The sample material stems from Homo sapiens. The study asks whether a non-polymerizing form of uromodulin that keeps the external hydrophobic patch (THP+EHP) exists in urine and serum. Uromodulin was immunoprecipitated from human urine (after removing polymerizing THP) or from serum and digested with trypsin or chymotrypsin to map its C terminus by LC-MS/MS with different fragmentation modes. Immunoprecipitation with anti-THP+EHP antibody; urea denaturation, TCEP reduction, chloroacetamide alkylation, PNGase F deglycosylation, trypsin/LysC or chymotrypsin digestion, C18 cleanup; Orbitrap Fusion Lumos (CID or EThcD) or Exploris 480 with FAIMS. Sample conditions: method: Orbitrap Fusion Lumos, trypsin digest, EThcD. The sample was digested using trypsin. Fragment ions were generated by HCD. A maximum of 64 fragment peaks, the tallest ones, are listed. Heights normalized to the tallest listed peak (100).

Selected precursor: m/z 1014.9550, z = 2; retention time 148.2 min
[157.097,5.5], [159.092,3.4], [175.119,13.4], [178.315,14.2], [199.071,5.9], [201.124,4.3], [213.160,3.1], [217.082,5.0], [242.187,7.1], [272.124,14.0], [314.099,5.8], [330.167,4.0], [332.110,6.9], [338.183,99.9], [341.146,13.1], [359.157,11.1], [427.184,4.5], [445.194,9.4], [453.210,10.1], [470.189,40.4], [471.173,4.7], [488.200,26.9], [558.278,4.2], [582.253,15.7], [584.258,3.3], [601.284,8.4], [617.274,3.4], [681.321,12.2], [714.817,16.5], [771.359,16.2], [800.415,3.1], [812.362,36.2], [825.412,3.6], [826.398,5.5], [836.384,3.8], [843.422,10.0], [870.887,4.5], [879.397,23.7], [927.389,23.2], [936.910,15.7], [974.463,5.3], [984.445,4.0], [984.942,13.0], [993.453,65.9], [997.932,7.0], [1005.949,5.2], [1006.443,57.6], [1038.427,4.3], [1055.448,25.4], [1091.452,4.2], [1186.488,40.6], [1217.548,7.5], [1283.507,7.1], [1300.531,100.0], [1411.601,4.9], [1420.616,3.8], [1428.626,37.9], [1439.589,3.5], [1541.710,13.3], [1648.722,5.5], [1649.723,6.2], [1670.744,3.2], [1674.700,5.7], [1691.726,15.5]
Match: (carb)-LDSELKNMQDMVEDYR - 0.85 / another sequence or form - 0.15
Mods: carbamylation on the N-terminus; Elemental formula: C83H133N23O32S2; Share of listed intensity explained: 83%; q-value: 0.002; Protein's organism: Homo sapiens; Precursor neutral mass: 2027.895 Da; Order taken from the database: none
Peaks accounted for:
ion	m/z
y1+	175.119
y2+	338.183
y3+	453.210
y4+	582.253
y5+	681.321
y6+	812.362
y7+	927.389
y8+	1055.448
y9+	1186.488
y10+	1300.531
y11+	1428.626
y11++	714.817
y12+	1541.710
y12++	771.359
y13+	1670.744
y14++	879.397
y15++	936.910
b1+	157.097
b2+	272.124
b3+	359.157
b4+	488.200
b5+	601.284
b7+	843.422
b8+	974.463
b10+	1217.548
b14+	1691.726
y8-NH3+	1038.427
y10-NH3+	1283.507
y11-NH3+	1411.601
y14-NH3++	870.887
b3-H2O+	341.146
b4-H2O+	470.189
b7-H2O+	825.412
b7-NH3+	826.398
b14-NH3+	1674.700
precursor-H2O++	1005.949
precursor-NH3++	1006.443
int(SE-H2O)	199.071
int(SE)	217.082
int(LK)	242.187
int(DSE-H2O)	314.099
int(SEL)	330.167
int(DSE)	332.110
int(DSEL)	445.194